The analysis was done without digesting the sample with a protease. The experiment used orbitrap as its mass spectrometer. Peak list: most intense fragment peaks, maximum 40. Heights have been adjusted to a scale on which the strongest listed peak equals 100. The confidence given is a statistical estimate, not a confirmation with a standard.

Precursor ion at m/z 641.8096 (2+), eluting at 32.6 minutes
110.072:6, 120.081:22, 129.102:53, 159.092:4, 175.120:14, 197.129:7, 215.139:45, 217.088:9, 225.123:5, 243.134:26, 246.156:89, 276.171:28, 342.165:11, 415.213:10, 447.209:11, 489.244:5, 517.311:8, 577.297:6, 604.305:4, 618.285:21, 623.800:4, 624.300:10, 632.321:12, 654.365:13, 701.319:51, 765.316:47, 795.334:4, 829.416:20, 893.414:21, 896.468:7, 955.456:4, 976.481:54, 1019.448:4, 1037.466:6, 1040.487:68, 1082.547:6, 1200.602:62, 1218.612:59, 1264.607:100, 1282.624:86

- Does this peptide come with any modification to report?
  Yes; oxidation on M5.

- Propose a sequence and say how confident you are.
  {"EIFKM[Oxidation]EQDAR": 0.99}

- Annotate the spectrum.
  246.156 -> y2, 1040.487 -> y8, 976.481 -> y8-CH4SO, 701.319 -> y6-CH4SO, 765.316 -> y6, 215.139 -> a2, 243.134 -> b2, 120.081 -> immonium F, 618.285 -> y5, 893.414 -> y7, 829.416 -> y7-CH4SO, 175.120 -> y1, 447.209 -> y7++, 415.213 -> y7-CH4SO++, 577.297 -> y9++, 1037.466 -> b8, 225.123 -> b2-H2O, 489.244 -> y4, 1019.448 -> b8-H2O
Likely also present: QAWNQHSGVVR, charge 2, m/z 641.33; its peaks: 517.311 -> y5, 654.365 -> y6, 896.468 -> y8, 1082.547 -> y9